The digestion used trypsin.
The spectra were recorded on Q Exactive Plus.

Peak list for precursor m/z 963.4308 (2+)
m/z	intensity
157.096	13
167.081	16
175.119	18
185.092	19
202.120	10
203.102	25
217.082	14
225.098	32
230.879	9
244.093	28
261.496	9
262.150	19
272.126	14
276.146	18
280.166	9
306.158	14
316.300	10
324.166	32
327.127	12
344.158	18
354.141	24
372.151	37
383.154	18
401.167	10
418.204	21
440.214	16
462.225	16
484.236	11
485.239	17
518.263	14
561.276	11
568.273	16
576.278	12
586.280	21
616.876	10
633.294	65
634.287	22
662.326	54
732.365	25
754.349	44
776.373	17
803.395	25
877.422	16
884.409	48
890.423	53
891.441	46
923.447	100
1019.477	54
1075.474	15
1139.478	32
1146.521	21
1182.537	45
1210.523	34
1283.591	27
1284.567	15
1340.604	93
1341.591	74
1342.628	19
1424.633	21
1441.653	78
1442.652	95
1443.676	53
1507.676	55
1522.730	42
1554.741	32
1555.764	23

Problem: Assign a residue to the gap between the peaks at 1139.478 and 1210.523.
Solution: The observed gap, 71.045, agrees with the residue mass of alanine (A), 71.037.

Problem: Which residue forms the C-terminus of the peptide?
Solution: Arginine, written R.

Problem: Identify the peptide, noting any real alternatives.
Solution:
  TTSEPSLADM(+15.99)TNPFGGER (confidence 0.99)

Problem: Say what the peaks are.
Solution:
  175.119 y(1)
  418.204 y(4)
  662.326 y(6)
  776.373 y(7)
  877.422 y(8)
  1139.478 y(10)
  1210.523 y(11)
  1507.676 y(14)
  754.349 y(14)²⁺
  203.102 b(2)
  344.158 y(3)-NH3
  1146.521 y(11)-CH4SO
  185.092 b(2)-H2O
  272.126 b(3)-H2O
  401.167 b(4)-H2O
  884.409 b(9)-H2O
  244.093 internal GGE

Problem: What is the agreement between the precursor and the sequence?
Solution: The error is -0.1 ppm, given a calculated m/z of 963.4309.

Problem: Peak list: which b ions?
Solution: b2.

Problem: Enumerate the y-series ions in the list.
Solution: y1, y4, y6, y7, y8, y10, y11 and y14.